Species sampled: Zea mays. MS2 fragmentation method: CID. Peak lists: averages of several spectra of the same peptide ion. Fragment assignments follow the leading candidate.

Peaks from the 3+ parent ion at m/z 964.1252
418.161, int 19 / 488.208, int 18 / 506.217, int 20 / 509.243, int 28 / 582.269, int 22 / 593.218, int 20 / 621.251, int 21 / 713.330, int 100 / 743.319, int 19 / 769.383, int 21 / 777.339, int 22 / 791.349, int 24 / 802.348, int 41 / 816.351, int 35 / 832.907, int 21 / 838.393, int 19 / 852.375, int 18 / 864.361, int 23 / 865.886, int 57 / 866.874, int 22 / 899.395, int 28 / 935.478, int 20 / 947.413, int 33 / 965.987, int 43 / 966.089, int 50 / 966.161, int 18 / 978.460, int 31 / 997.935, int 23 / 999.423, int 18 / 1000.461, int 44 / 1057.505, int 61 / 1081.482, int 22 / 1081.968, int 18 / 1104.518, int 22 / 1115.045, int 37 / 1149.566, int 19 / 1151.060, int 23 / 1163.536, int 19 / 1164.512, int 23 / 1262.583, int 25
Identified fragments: y10 = 1104.518; y15++ = 832.907; y18++ = 978.460; y20++ = 1057.505; y22++ = 1149.566; b6 = 593.218; b8 = 777.339; b9 = 864.361; b20++ = 1000.461
Shortlist:
#1 SGDGFEAISASFGQPHVVVNC[Carbamidomethyl]AAMSVPR, 0.90
Modifications: carbamidomethylation on C21; Formula: C124H192N36O40S2; Explained intensity: 23%; Cleavages seen: 7 of 27; Order not shown by the fragments: S1-E6, A7-I8, S11-G13, Q14-V18, V19-N20, C21-R28